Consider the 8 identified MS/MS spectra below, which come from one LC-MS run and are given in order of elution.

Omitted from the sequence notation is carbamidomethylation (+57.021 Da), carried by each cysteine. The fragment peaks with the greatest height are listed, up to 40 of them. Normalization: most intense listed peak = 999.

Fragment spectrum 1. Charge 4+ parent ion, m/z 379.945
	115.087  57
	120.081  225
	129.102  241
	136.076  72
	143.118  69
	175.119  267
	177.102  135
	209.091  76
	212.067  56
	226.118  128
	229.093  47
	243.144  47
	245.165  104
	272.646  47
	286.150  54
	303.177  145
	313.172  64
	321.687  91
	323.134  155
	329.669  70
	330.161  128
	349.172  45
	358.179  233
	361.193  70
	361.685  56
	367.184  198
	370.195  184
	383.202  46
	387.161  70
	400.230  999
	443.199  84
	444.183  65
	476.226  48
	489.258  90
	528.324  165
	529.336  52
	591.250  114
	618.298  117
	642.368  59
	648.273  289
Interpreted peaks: 120.081 (immonium F), 175.119 (y1+), 177.102 (a2+), 226.118 (internal PQ), 229.093 (internal NN), 243.144 (internal NK), 286.150 (y2-NH3+), 303.177 (y2+), 313.172 (y5-NH3++), 321.687 (y5++), 370.195 (y6-NH3++), 383.202 (y3-NH3+), 387.161 (internal RDD), 400.230 (y3+), 444.183 (internal RDDG), 476.226 (b4+), 528.324 (y4+), 591.250 (b5+), 642.368 (y5+), 648.273 (b6+)
Assignment: GFRDDGLNNKPQR - 0.99
Modified residues: none
Formula: C63H101N23O21
Share of listed intensity explained: 62%
Cleavages seen: 8 of 12
From protein: MAX gene-associated protein (MGA, Q8IWI9)

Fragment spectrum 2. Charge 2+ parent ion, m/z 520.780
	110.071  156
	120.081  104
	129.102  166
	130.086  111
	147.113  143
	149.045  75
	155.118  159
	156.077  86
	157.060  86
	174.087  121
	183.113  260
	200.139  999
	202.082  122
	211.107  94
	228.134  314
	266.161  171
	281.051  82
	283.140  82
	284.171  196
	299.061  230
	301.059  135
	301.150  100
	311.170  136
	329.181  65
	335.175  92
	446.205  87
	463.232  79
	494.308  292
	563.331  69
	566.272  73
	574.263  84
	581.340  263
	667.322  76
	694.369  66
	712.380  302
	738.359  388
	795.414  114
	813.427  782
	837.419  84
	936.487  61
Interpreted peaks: 110.071 (immonium H), 129.102 (y1-H2O+), 130.086 (y1-NH3+), 147.113 (y1+), 200.139 (a2+), 211.107 (b2-NH3+), 228.134 (b2+), 266.161 (y2-H2O+), 284.171 (y2+), 311.170 (b3-H2O+), 329.181 (b3+), 494.308 (y4+), 563.331 (y5-H2O+), 581.340 (y5+), 694.369 (y6-H2O+), 712.380 (y6+), 795.414 (y7-H2O+), 813.427 (y7+)
Assignment: NLTMSPLHK - 0.99
Modified residues: none
Formula: C45H77N13O13S
Share of listed intensity explained: 62%
Cleavages seen: 6 of 8
From protein: Histone-lysine N-methyltransferase 2D (KMT2D, O14686)

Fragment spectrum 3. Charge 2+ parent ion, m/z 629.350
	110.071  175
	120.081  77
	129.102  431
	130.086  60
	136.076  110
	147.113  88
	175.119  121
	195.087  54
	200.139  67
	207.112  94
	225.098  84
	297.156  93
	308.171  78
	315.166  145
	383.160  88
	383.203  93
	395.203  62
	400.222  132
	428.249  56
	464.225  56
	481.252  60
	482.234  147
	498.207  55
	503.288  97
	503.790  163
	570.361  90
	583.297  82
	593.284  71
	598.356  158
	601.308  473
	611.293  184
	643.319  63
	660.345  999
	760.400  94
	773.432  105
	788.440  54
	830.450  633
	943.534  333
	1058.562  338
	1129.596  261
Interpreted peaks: 136.076 (immonium Y), 175.119 (y1+), 200.139 (b2+), 297.156 (b3-H2O+), 315.166 (b3+), 383.203 (y3-NH3+), 428.249 (b4+), 570.361 (a6+), 598.356 (b6+), 643.319 (y5-NH3+), 660.345 (y5+), 773.432 (y6+), 830.450 (y7+), 943.534 (y8+), 1058.562 (y9+), 1129.596 (y10+)
Assignment: KADIGLPYPQR - 0.99
Modified residues: none
Formula: C57H92N16O16
Share of listed intensity explained: 55%
Cleavages seen: 7 of 10
From protein: ZZ-type zinc finger-containing protein 3 (ZZZ3, Q8IYH5)

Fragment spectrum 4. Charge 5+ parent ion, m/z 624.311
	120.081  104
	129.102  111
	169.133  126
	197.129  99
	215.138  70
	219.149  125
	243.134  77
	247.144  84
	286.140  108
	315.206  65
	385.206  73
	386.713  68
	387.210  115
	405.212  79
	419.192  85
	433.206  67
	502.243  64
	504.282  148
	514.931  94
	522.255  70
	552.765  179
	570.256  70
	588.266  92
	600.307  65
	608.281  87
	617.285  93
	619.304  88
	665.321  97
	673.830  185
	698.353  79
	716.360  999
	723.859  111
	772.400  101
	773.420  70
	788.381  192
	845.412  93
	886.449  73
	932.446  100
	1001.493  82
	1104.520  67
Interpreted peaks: 120.081 (immonium F), 129.102 (y1-H2O+), 286.140 (internal GVE), 315.206 (b3+), 502.243 (y10++), 514.931 (y15+++), 522.255 (b9-NH3++), 552.765 (y11++), 600.307 (y5+), 608.281 (y12-H2O++), 617.285 (y12++), 665.321 (b12-H2O++), 673.830 (y13++), 723.859 (b13++), 788.381 (b14++), 845.412 (y8+), 886.449 (b16++), 932.446 (y9+), 1104.520 (y11+)
Assignment: SKVEDKPFEETGVEPVLETASSSAHSTQK - 0.90
Modified residues: none
Formula: C133H213N35O51
Share of listed intensity explained: 41%
Cleavages seen: 10 of 28
From protein: Biorientation of chromosomes in cell division protein 1-like 1 (BOD1L1, Q8NFC6)

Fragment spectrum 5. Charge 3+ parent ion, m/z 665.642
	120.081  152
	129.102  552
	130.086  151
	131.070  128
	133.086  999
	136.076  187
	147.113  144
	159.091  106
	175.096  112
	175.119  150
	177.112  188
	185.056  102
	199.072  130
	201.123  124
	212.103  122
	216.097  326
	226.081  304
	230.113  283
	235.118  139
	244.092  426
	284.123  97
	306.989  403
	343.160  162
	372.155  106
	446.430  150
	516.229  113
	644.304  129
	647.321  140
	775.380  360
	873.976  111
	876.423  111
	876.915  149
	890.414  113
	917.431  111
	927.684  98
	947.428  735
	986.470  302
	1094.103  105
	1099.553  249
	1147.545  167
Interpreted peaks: 120.081 (immonium F), 129.102 (y1-H2O+), 130.086 (y1-NH3+), 147.113 (y1+), 216.097 (a2+), 226.081 (b2-H2O+), 244.092 (b2+), 343.160 (b3+), 516.229 (y4-H2O+), 775.380 (y6+), 876.423 (y15++), 890.414 (y7+), 947.428 (y8+), 1147.545 (y10+)
Assignment: NEVN(+0.98)DKFSIGDLQEEEK - 0.90
Modified residues: deamidation on N4
Formula: C84H131N21O35
Share of listed intensity explained: 44%
Cleavages seen: 7 of 16
From protein: MAP3K12-binding inhibitory protein 1 (MBIP, Q9NS73)

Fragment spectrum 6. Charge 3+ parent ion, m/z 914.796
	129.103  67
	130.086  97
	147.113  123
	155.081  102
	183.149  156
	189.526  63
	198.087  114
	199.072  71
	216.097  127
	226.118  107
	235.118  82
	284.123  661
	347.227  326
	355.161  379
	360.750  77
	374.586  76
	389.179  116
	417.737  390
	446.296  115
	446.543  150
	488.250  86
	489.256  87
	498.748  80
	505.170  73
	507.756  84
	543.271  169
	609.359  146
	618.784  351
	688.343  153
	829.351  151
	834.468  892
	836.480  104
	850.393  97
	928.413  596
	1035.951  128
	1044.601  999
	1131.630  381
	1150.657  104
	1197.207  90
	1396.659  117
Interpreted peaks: 129.103 (y1-H2O+), 130.086 (y1-NH3+), 147.113 (y1+), 155.081 (internal PG), 198.087 (internal SQ-H2O), 216.097 (internal SQ), 226.118 (internal PQ), 235.118 (internal PH), 284.123 (internal EPG), 347.227 (y3+), 355.161 (internal PGEA), 389.179 (internal PQY), 417.737 (y7++), 446.296 (y4+), 488.250 (internal PQYV), 609.359 (y5+), 618.784 (b13-H2O++), 829.351 (b8+), 834.468 (y7+), 928.413 (b9+), 1044.601 (y9+), 1131.630 (y10+), 1396.659 (b15+)
Assignment: (-17.03)-QEPGEAPHVPATGAASQSPLPQYVTVK - 0.90
Modified residues: cyclisation to pyroglutamate on the N-terminus
Formula: C122H188N32O40
Share of listed intensity explained: 79%
Cleavages seen: 10 of 26
From protein: YEATS domain-containing protein 2 (YEATS2, Q9ULM3)

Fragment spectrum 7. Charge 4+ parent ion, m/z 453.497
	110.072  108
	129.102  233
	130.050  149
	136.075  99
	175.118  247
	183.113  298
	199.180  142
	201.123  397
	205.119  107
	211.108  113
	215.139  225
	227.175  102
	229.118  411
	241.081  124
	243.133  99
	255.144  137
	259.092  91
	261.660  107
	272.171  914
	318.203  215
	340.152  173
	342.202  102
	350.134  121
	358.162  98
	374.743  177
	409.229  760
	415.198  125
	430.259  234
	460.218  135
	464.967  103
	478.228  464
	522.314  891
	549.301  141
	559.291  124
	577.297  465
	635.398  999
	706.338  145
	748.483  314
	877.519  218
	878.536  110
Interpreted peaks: 110.072 (immonium H), 136.075 (immonium Y), 175.118 (y1+), 199.180 (internal IL-CO), 201.123 (internal EV-CO), 205.119 (y3++), 211.108 (internal EV-H2O), 215.139 (internal EI-CO), 227.175 (internal IL), 229.118 (internal EV), 241.081 (internal EE-H2O), 243.133 (internal EI), 255.144 (y2-NH3+), 259.092 (internal EE), 261.660 (y4++), 272.171 (y2+), 318.203 (y5++), 340.152 (internal EVE-H2O), 342.202 (internal VEI), 350.134 (internal YGE), 358.162 (internal EVE), 374.743 (y6++), 409.229 (y3+), 430.259 (y7-H2O++), 460.218 (b4-H2O+), 478.228 (b4+), 522.314 (y4+), 549.301 (a5+), 559.291 (b5-H2O+), 577.297 (b5+), 635.398 (y5+), 706.338 (b6+), 748.483 (y6+), 877.519 (y7+)
Assignment: KYGEVEEVEILLHPR - 0.99
Modified residues: none
Formula: C82H131N21O25
Share of listed intensity explained: 90%
Cleavages seen: 10 of 14
From protein: Histone-lysine N-methyltransferase SETD1A (SETD1A, O15047)

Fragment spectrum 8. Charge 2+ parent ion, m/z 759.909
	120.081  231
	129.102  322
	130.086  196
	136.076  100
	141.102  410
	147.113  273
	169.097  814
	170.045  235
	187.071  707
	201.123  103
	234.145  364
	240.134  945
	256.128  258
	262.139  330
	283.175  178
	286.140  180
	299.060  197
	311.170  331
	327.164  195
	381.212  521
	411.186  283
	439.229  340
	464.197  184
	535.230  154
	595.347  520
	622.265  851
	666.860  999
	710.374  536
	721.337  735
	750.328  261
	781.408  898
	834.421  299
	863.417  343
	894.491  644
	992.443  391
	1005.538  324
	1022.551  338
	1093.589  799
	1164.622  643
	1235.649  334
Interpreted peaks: 120.081 (immonium F), 129.102 (y1-H2O+), 130.086 (y1-NH3+), 147.113 (y1+), 169.097 (b2-H2O+), 187.071 (internal AD), 234.145 (y2+), 240.134 (internal PAA), 256.128 (internal SPA), 311.170 (internal PAAA), 327.164 (internal SPAA), 381.212 (y3+), 439.229 (internal PAAAQ), 595.347 (y5+), 666.860 (y13++), 710.374 (y6+), 781.408 (y7+), 894.491 (y8+), 1022.551 (y9+), 1093.589 (y10+), 1164.622 (y11+), 1235.649 (y12+)
Assignment: VSPAAAQLADTLFSK - 0.99
Modified residues: none
Formula: C68H111N17O22
Share of listed intensity explained: 67%
Cleavages seen: 12 of 14
From protein: Histone-lysine N-methyltransferase 2D (KMT2D, O14686)
Probable co-eluting peptide: LGISDVAWSSDSNLLVSASDDK, charge 3, m/z 760.37; its peaks: 262.139 (y2+), 464.197 (y4+), 622.265 (y6+), 721.337 (y7+), 834.421 (y8+)

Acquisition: Species of origin: Homo sapiens. Proteins were subjected to digestion with trypsin. Fragmentation used: HCD.